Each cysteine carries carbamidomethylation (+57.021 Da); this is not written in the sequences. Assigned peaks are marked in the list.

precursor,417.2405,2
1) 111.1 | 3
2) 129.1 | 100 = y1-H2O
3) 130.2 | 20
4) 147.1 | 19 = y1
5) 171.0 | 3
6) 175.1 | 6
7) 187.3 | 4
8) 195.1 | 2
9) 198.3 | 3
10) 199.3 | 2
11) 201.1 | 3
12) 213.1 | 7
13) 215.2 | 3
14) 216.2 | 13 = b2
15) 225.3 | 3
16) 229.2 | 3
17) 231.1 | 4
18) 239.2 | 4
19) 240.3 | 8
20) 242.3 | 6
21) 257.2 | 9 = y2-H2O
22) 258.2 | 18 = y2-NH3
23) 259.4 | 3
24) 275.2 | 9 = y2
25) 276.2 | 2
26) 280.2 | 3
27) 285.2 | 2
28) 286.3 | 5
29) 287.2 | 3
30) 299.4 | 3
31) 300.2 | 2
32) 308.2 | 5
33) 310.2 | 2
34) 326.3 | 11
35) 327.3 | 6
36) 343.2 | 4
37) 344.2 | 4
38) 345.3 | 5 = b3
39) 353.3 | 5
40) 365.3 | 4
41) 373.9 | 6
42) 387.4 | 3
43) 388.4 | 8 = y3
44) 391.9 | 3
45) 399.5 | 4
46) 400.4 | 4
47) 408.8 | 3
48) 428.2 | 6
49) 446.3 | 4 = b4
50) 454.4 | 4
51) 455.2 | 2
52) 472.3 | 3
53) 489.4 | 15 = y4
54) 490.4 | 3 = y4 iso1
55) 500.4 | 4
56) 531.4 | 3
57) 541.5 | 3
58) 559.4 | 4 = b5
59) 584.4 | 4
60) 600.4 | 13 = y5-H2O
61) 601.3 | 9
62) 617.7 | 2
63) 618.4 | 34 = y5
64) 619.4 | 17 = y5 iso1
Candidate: SKETLQK, probability 0.99
Modifications: none
Theoretical neutral mass: 832.4654 Da
Error: +1.2 ppm
From protein: 11-beta-hydroxysteroid dehydrogenase 1 (HSD11B1, P28845)
Residues: 67-73
Species: Homo sapiens
Precursor neutral mass: 832.466 Da

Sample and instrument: Sample origin: Homo sapiens. Digestion of the proteins employed trypsin. MS2 spectra: HCD, acquired on Orbitrap Fusion. Expect fragment mass errors of up to 0.5 m/z.